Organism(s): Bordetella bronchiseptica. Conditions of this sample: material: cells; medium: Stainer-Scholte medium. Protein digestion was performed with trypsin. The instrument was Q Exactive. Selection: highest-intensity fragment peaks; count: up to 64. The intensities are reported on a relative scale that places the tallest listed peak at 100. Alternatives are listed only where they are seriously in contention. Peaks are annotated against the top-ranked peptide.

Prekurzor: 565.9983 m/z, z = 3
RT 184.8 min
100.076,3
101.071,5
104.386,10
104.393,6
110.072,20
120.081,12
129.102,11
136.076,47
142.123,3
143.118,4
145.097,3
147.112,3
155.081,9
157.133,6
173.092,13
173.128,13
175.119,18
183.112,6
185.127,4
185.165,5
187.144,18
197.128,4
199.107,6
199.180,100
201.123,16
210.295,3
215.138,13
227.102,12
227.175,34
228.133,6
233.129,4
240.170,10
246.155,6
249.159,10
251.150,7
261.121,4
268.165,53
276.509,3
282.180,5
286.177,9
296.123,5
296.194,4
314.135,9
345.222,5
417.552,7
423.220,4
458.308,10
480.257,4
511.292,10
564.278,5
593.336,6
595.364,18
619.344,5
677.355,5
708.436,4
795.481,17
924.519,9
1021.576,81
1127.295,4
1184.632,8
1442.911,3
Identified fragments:
199.180 a2
1021.576 y9
268.165 internal-IAT-H2O
136.076 Y immonium
227.175 b2
110.072 H immonium
175.119 y1
187.144 internal-TL-CO
595.364 y5
795.481 y7
201.123 internal-SI
173.092 internal-AT
215.138 internal-TL
173.128 internal-SI-CO
227.102 internal-PE
511.292 y9++
458.308 y4
314.135 internal-PES
155.081 internal-AT-H2O
924.519 y8
286.177 internal-IAT
1184.632 y10
251.150 internal-IH
199.107 internal-PE-CO
246.155 y2
183.112 internal-SI-H2O
157.133 internal-IA-CO
345.222 y3
677.355 internal-PESIHL
296.123 internal-PES-H2O
564.278 internal-PESIH
261.121 internal-YP
197.128 internal-TL-H2O
185.127 internal-IA
233.129 internal-YP-CO
145.097 internal-AT-CO
Putative peptide: LIATLYPESIHLVAR
Probability: 99%
Modified residues: none
Calculated monoisotopic mass: 1694.9719 Da
Error: +0.7 ppm
Cleavages seen: 10 of 14
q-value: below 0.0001
Measured neutral mass: 1694.973 Da
Residues the ladder does not order: A3-L5, S9-I10